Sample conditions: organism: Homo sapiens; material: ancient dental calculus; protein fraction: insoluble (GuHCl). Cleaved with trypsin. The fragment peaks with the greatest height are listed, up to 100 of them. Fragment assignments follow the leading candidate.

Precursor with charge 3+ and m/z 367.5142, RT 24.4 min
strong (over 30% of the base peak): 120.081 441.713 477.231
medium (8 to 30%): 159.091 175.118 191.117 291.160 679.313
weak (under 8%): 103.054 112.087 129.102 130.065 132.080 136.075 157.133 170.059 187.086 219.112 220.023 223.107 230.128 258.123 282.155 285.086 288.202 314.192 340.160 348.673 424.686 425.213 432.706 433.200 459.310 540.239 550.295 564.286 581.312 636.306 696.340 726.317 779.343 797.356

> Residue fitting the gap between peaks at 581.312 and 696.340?
The residue matching the gap of 115.028 is aspartate (D), residue mass 115.027.

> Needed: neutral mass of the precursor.
1099.521 Da, where the mass equals 3 times (m/z − 1.00728).

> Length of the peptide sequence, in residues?
8 residues long.

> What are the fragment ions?
imm(R-NH3)	112.09
imm(F)	120.08
imm(Y)	136.08
imm(W)	159.09
y1	175.12
a2	191.12
b2	219.11
internal AW-CO	230.13
internal AW	258.12
y4-H2O²⁺	282.16
y4²⁺	291.16
y2-NH3	314.19
y5-NH3²⁺	340.16
y5²⁺	348.67
y6-H2O²⁺	432.71
y6-NH3²⁺	433.20
y6²⁺	441.71
y7²⁺	477.23
y4-NH3	564.29
y4	581.31
y5-NH3	679.31
y5	696.34

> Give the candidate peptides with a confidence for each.
FAWDSYRR
Posterior probability: 0.99
Runners-up: none

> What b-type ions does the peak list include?
b2.

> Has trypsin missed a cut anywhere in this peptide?
missed=1; after R7.

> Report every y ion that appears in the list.
y1, y4, y5, y6 and y7.

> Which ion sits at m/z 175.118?
You are looking at y1 at m/z 175.118, which corresponds to the last residue (R), charge 1+.